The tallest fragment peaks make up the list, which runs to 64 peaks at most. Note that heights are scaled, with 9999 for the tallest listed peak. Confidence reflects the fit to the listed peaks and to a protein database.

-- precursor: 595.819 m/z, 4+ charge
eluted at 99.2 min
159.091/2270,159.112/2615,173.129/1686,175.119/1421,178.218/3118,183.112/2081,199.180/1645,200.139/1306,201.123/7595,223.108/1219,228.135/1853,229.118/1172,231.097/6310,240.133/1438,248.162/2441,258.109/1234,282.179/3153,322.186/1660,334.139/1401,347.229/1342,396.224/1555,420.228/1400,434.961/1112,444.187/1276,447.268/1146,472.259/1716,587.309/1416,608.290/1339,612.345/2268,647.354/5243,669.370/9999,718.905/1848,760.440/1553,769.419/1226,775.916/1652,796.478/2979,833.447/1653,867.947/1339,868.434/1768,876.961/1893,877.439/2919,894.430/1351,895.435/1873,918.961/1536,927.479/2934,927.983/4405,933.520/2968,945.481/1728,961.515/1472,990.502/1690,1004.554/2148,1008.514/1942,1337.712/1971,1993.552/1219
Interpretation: ISVAGVTSS[+27.9949]NVGYLAHAIHQVTK
Probability correct: 0.65
Alternatives: ISVAGVTS[+27.9949]SNVGYLAHAIHQVTK (0.20)
From protein: Aspartate aminotransferase, mitochondrial (GOT2, P00505)
Observed mass: 2379.247 Da
Peak identities for the leading candidate: 173.129 a2, 183.112 b2-18, 200.139 int QV-28, 201.123 b2, 228.135 int QV, 248.162 y2, 282.179 b3-18, 322.186 int LAH, 347.229 y3, 612.345 y5, 669.370 y12^2, 718.905 y13^2, 775.916 y14^2, 796.478 y7, 833.447 y15^2, 867.947 y16-18^2, 868.434 y16-17^2, 876.961 y16^2, 918.961 y17-17^2, 927.479 y17^2, 927.983 y17^2 13C, 933.520 y8, 1004.554 y9, 1008.514 b20-18^2, 1337.712 y12

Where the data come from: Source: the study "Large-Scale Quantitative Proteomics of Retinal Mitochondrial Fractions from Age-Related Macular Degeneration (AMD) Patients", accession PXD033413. The sample originates from Homo sapiens. Conditions of this sample: material: retinal pigment epithelium, organelle-enriched fraction; clinical group: no AMD (Minnesota Grading System stage 1). Protease: trypsin. Source instrument: Orbitrap Fusion Lumos.